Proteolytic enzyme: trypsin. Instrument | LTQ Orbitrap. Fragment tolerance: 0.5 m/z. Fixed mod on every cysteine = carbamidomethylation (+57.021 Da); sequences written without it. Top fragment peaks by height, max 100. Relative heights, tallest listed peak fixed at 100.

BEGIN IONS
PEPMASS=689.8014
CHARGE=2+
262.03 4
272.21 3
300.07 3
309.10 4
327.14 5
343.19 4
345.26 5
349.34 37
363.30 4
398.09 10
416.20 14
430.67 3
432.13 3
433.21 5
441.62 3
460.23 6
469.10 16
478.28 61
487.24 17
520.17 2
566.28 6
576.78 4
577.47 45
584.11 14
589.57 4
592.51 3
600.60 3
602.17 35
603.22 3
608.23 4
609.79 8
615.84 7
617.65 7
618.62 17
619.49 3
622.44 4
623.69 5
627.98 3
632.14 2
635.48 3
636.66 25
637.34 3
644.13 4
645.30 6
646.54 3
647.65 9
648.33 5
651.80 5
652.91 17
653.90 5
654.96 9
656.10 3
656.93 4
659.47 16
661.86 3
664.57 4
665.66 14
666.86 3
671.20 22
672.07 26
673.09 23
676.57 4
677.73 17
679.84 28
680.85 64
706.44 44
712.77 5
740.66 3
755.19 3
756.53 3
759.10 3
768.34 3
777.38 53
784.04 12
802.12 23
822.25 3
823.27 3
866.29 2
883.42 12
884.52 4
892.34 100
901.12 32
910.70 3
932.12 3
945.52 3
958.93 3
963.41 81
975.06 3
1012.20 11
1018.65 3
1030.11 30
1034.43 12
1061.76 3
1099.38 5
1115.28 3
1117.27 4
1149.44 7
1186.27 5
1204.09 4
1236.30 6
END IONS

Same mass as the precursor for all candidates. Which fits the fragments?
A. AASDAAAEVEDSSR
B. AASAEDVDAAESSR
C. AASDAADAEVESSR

The peptide is AASDAADAEVESSR (C). Compare the matched b and y ions: 15 for A, 14 for B and 23 for C.

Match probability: 0.99
Peak identities:
mz,ion
892.34,y8
963.41,y9
680.85,p-H2O^2
478.28,y4
777.38,y7
577.47,y5
706.44,y6
349.34,y3
602.17,b7
802.12,b9
487.24,b6
618.62,y12^2
469.10,b6-H2O
416.20,b5
584.11,b7-H2O
883.42,b10-H2O
1034.43,y10
398.09,b5-H2O
1149.44,y11
460.23,y4-H2O
1099.38,b12-H2O
345.26,b4
327.14,b4-H2O
262.03,y2
884.52,b10-H2O M+1
603.22,b7 M+1